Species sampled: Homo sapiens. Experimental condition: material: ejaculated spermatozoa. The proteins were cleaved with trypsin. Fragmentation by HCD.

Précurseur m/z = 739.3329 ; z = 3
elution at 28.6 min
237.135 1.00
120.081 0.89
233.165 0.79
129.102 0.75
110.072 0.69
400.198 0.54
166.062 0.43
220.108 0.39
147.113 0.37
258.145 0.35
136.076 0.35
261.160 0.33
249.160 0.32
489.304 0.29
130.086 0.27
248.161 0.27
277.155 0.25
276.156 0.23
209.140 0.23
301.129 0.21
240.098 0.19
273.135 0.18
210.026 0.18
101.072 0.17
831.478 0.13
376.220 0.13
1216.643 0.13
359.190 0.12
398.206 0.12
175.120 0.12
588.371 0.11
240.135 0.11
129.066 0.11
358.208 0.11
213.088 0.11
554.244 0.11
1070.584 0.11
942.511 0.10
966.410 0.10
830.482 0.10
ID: VHYLFPDGKEM[Oxidation]AEEYDEK - 0.90
Chemical formula: C99H142N22O34S
Monoisotopic mass: 2214.9780 Da
Bonds covered: 5 of 17
Protein's organism: Homo sapiens
Observed mass: 2214.977 Da
Peaks accounted for: 110.072 imm(H) | 120.081 imm(F) | 129.102 y(1)-H2O | 130.086 y(1)-NH3 | 136.076 imm(Y) | 147.113 y(1) | 209.140 a(2) | 213.088 internal-PD | 233.165 internal-LF-CO | 237.135 b(2) | 249.160 internal-YL-CO | 258.145 y(2)-H2O | 261.160 internal-LF | 273.135 internal-HY-CO | 276.156 y(2) | 277.155 internal-YL | 301.129 internal-HY | 398.206 internal-PDGK | 400.198 b(3) | 554.244 y(4) | 966.410 y(8)-CH4SO